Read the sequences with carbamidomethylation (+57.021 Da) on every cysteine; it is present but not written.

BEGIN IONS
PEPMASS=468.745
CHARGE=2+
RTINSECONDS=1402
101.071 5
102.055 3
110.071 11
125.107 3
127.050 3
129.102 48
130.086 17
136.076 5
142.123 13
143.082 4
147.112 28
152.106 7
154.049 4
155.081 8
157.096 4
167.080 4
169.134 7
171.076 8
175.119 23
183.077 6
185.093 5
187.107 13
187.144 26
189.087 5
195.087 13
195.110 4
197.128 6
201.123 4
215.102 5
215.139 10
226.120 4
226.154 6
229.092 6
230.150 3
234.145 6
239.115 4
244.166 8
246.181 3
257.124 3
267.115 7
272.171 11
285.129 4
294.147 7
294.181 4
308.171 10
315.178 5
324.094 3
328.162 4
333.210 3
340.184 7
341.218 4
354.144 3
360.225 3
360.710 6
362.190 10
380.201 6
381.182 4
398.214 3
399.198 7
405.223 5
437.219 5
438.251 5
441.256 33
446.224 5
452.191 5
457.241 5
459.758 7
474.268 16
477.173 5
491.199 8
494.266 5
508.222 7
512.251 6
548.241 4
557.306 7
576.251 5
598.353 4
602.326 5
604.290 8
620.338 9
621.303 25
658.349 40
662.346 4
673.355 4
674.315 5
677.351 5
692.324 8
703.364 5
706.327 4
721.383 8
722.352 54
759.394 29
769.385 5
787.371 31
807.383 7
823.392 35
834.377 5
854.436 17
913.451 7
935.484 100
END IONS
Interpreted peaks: 129.10 -> y1-18, 130.09 -> y1-17, 147.11 -> y1, 187.14 -> a2, 197.13 -> b2-18, 215.14 -> b2, 246.18 -> y2, 328.16 -> int(NNV), 360.23 -> y3, 457.24 -> y4-17, 474.27 -> y4, 477.17 -> int(TM[Oxidation]NN), 557.31 -> y5-64, 621.30 -> y5, 658.35 -> y6-64, 722.35 -> y6, 823.39 -> y7
Sequence: LTTM[Oxidation]NNVK - 99%
Molecular formula: C38H69N11O14S
Calculated monoisotopic mass: 935.4746 Da
Matched intensity: 33%
Backbone bonds with an ion: 7 of 7
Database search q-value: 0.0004
Protein: Sperm-associated antigen 6 (g.19714, A0A1B6F7E2)

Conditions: Experimental condition: organism: Cuerna striata; material: spermatostyles (pooled from several males); extract: SDS-PAGE gel slice, in-gel tryptic digest; fraction: gel slice 2. Proteins were cut into peptides with trypsin. Measured on Orbitrap Fusion Lumos.